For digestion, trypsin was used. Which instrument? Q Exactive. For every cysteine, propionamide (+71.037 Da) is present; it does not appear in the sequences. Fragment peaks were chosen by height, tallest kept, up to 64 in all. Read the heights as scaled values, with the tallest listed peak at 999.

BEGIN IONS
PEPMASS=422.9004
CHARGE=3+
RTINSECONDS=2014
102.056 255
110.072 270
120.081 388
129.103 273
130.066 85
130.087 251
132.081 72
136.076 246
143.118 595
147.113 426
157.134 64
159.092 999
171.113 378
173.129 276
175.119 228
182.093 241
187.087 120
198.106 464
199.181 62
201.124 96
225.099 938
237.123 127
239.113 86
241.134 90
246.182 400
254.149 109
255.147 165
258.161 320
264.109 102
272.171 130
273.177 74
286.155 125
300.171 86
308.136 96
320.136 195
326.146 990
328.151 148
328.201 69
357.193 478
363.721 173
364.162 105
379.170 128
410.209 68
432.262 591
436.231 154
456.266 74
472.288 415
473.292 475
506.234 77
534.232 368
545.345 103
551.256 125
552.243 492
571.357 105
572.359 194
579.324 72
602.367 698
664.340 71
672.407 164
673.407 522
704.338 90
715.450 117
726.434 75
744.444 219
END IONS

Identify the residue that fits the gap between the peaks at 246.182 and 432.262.
The gap comes to 186.080. The residue that fits is tryptophan (W), residue mass 186.079.

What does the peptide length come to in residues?
A total of 11 residues.

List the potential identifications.
SHTPELGIWVK, firm

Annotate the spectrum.
147.113 -> y1 | 246.182 -> y2 | 432.262 -> y3 | 545.345 -> y4 | 273.177 -> y4(2+) | 602.367 -> y5 | 715.450 -> y6 | 225.099 -> b2 | 326.146 -> b3 | 552.243 -> b5 | 129.103 -> y1-H2O | 130.087 -> y1-NH3 | 308.136 -> b3-H2O | 534.232 -> b5-H2O | 704.338 -> b7-H2O | 143.118 -> int. LG-CO | 171.113 -> int. LG | 239.113 -> int. HT | 258.161 -> int. WV-CO | 286.155 -> int. WV | 300.171 -> int. IW | 328.151 -> int. TPE | 357.193 -> int. GIW | 102.056 -> E immonium | 110.072 -> H immonium | 159.092 -> W immonium

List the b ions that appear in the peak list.
b2, b3 and b5.

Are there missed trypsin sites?
No site was missed.

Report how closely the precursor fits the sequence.
Error in ppm: +2.0 (calculated m/z 422.8996).

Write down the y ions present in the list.
y1, y2, y3, y4, y5 and y6.